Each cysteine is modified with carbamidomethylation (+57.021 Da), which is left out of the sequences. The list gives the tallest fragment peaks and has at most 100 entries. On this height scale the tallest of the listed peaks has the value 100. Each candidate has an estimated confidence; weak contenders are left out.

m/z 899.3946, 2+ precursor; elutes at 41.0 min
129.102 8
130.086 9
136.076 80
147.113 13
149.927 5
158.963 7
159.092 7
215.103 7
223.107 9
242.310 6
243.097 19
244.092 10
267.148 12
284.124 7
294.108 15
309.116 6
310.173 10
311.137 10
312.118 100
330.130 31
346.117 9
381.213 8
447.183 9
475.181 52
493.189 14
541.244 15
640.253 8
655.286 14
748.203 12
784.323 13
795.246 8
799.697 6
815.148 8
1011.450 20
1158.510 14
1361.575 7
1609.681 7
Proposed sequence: (+27.99)-DVSYFFLNENCAYK (0.90)
Precursor mass error: +1.7 ppm; Backbone bonds with an ion: 11 of 13; Source protein: Serine/threonine protein kinase VPS15, putative (PF3D7_0823000, Q8IB64); Residues: 224-237; Precursor neutral mass: 1796.775 Da; Order taken from the database: D1-V2, L7-N8
Interpreted peaks: {"129.102": "y1-H2O", "130.086": "y1-NH3", "136.076": "imm(Y)", "147.113": "y1", "215.103": "a2", "243.097": "b2", "244.092": "NE internal", "310.173": "y2", "311.137": "YF internal", "312.118": "b3-H2O", "330.130": "b3", "346.117": "NCA internal", "381.213": "y3", "475.181": "b4-H2O", "493.189": "b4", "541.244": "y4", "640.253": "b5", "655.286": "y5", "784.323": "y6", "1011.450": "y8", "1158.510": "y9"}

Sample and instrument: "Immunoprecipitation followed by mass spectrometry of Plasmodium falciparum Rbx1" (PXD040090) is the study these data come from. The sample comes from Plasmodium falciparum 3D7. Conditions of this sample: treatment: Myc-Trap immunoprecipitation; extract: anti-Myc immunoprecipitate eluate. Proteins were proteolysed with trypsin. Tandem mass spectra were obtained on Q Exactive HF by means of HCD fragmentation.